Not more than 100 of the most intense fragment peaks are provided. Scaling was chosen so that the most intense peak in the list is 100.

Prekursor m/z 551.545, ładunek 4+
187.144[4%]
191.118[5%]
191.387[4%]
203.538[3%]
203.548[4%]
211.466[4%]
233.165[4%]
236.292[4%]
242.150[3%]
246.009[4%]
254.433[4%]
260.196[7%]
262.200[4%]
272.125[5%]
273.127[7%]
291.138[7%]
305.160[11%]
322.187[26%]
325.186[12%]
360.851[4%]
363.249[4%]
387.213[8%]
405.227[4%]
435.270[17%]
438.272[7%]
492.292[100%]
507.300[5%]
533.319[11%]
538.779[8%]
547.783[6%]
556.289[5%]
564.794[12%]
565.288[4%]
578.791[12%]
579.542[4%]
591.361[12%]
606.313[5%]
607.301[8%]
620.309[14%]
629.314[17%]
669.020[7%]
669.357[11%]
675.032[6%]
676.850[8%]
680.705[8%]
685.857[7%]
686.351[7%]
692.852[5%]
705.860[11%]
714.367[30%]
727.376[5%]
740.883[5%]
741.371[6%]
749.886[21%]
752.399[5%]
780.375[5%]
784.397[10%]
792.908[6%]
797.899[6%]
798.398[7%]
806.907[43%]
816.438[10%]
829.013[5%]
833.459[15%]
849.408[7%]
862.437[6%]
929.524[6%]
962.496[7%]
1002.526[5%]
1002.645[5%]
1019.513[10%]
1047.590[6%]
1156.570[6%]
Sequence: YGTLREELGHTLGANVGIFR
How sure: 0.99
Chemical formula: C98H155N29O29 | Calculated monoisotopic mass: 2202.1546 Da | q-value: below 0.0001 | Source protein: succinate dehydrogenase (CT2042, Q8KAV9) | Protein positions: 438-457 | Measured neutral mass: 2202.151 Da
Ions assigned: 242.15: int. LGA, 305.16: y2-NH3, 322.19: y2, 435.27: y3, 492.29: y4, 578.79: b10++, 591.36: y5, 620.31: b11-H2O++, 629.31: b11++, 676.85: b12-H2O++, 680.71: y19+++, 685.86: b12++, 705.86: b13-NH3++, 714.37: b13++, 740.88: b14-H2O++, 741.37: b14-NH3++, 749.89: b14++, 797.90: b15-H2O++, 798.40: b15-NH3++, 806.91: b15++, 816.44: y8-NH3, 833.46: y8, 849.41: b7, 929.52: y9-NH3, 962.50: b8, 1019.51: b9, 1047.59: y10, 1156.57: b10

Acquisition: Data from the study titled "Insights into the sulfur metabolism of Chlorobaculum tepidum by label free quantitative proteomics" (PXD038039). Source species: Chlorobaculum tepidum TLS. Recorded for this sample: material: whole cell lysate; time: 40 hours post incubation. Digestion enzyme: trypsin. For these spectra the fragmentation method was HCD.